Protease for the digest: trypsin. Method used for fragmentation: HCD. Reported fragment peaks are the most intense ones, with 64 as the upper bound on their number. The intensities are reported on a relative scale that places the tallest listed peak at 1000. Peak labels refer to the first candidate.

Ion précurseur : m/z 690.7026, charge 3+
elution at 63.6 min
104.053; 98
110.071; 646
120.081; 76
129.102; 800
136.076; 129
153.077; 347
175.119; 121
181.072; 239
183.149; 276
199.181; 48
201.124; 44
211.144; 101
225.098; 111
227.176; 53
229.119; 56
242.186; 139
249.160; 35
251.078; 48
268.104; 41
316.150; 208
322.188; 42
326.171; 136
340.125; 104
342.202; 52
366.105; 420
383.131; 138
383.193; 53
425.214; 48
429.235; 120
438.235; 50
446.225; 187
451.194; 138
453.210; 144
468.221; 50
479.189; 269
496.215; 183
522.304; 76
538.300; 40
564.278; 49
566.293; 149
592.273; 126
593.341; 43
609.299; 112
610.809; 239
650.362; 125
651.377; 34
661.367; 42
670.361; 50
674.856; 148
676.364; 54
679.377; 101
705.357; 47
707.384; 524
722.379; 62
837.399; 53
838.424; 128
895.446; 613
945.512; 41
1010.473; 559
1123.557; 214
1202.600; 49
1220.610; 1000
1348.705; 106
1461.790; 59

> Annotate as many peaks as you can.
y1 (175.119), y2 (322.188), y4 (522.304), y5 (593.341), y6 (650.362), y7 (707.384), y8 (838.424), y9 (895.446), y10 (1010.473), y11 (1123.557), y12 (1220.610), y12^2 (610.809), y13 (1348.705), y13^2 (674.856), y14 (1461.790), y18^2 (945.512), b1 (181.072), b2 (268.104), b3 (383.131), b4 (496.215), b5 (609.299), b6 (722.379), y12-18 (1202.600), a1 (153.077), a4 (468.221), int(PL-28) (183.149), int(II-28) (199.181), int(SI) (201.124), int(PL) (211.144), int(II) (227.176), int(DI) (229.119), int(LK) (242.186), int(SDI) (316.150), int(PLD) (326.171), int(DII) (342.202), int(PLDG) (383.193), int(SDII) (429.235), M immonium (104.053), H immonium (110.071), F immonium (120.081)

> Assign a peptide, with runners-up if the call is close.
1) (carb)-HSDIILKPLDGMGGASIFR	0.85